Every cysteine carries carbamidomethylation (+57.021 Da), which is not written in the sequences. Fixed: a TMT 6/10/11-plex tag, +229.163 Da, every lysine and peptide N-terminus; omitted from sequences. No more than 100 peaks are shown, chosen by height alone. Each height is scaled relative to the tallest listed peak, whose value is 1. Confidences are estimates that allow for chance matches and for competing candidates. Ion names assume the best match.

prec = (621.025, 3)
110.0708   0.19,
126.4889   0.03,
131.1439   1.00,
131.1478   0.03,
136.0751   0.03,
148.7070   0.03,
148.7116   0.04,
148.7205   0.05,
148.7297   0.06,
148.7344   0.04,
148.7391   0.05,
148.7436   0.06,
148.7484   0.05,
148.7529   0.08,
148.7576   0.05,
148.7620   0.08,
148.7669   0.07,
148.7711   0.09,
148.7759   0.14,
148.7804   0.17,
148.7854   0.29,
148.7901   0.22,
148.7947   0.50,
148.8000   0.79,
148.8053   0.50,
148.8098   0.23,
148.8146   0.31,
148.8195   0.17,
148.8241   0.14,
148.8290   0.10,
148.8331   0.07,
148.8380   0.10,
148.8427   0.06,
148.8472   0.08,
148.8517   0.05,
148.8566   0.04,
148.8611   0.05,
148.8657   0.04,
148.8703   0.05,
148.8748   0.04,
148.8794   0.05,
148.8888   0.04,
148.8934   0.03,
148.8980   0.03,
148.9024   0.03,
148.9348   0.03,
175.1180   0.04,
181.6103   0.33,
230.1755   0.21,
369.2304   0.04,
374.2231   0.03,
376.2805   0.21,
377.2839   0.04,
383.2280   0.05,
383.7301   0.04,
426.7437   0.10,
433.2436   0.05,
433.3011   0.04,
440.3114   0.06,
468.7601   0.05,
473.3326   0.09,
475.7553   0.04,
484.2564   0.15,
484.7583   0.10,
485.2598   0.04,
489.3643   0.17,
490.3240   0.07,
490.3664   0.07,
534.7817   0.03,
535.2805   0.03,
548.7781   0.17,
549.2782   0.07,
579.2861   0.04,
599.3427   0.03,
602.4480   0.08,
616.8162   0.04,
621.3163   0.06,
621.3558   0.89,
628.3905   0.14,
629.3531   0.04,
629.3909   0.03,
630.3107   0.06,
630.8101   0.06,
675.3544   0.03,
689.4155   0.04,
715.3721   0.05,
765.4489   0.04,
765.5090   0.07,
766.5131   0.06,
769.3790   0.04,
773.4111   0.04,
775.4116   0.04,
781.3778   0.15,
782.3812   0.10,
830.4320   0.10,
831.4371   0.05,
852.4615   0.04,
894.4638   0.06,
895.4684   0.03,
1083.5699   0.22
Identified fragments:
reporter: 131.1439
y1: 376.2805
imm H: 110.0708
b8++: 548.7781
y2: 489.3643
b7++: 484.2564
b4: 628.3905
b7++ 13C: 484.7583
b6++: 426.7437
y3: 602.4480
y4: 765.5090
y2 13C: 490.3664
b8++ 13C: 549.2782
b2: 440.3114
y4 13C: 766.5131
b9++ 13C: 630.8101
b9++: 630.3107
b5++: 383.2280
y1 13C: 377.2839
b5: 765.4489
b5++ 13C: 383.7301
b7++ 13C2: 485.2598
b4 13C: 629.3909
b5-H2O++: 374.2231
imm Y: 136.0751
reporter: 131.1478
Matches:
1. PITSHSDEYLIK	99%
Molecular formula: C79[13C]8H139N17[15N]2O25
Intensity explained: 27%
Protein match: Hydrogenase-2 large chain (hybC, P0ACE1)
Protein positions: 314-325
Organism: Escherichia coli

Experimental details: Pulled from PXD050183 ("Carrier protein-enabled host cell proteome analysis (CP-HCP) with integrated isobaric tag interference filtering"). Source species: Escherichia coli. Sample conditions: strain: DH5-alpha; material: cell lysate digest; medium: LB broth. Enzyme used for proteolysis: trypsin. Acquisition: HCD on Orbitrap Fusion.